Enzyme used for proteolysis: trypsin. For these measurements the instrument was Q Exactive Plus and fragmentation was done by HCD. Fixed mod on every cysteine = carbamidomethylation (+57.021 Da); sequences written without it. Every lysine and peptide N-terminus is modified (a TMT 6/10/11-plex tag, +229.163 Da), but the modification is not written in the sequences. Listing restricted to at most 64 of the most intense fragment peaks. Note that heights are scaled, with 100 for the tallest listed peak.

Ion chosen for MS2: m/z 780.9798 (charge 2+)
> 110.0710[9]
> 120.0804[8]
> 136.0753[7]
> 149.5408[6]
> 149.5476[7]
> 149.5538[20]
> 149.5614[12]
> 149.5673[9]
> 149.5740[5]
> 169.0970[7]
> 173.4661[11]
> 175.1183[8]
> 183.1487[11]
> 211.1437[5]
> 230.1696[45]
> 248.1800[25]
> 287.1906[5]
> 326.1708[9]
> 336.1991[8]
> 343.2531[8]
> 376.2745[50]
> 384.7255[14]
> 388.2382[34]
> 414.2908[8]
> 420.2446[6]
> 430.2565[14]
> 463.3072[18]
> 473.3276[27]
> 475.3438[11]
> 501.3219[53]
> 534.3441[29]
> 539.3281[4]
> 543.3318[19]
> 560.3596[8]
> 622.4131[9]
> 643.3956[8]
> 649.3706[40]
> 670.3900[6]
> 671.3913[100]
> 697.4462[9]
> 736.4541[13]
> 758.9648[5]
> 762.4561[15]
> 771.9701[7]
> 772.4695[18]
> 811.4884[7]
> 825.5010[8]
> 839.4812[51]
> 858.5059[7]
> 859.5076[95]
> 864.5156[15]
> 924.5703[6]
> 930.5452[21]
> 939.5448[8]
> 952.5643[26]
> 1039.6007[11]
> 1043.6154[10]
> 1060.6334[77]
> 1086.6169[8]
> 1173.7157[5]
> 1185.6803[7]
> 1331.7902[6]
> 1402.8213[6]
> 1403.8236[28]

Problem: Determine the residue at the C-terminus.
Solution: K, that is, lysine.

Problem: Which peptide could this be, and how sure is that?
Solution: GTIPVQNFVK, 0.99

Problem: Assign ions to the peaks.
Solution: 120.0804 = F immonium | 230.1696 = tag ion | 287.1906 = b1 | 376.2745 = y1 | 388.2382 = b2 | 473.3276 = a3 | 475.3438 = y2 | 501.3219 = b3 | 622.4131 = y3 | 697.4462 = b5 | 736.4541 = y4 | 771.9701 = precursor-H2O^2+ | 772.4695 = precursor-NH3^2+ | 825.5010 = b6 | 864.5156 = y5 | 939.5448 = b7 | 1043.6154 = y7-NH3 | 1060.6334 = y7 | 1086.6169 = b8 | 1173.7157 = y8 | 1185.6803 = b9

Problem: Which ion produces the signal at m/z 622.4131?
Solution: m/z: 622.4131 | Ion: y3 | Description: the last 3 residues (FVK), charge 1+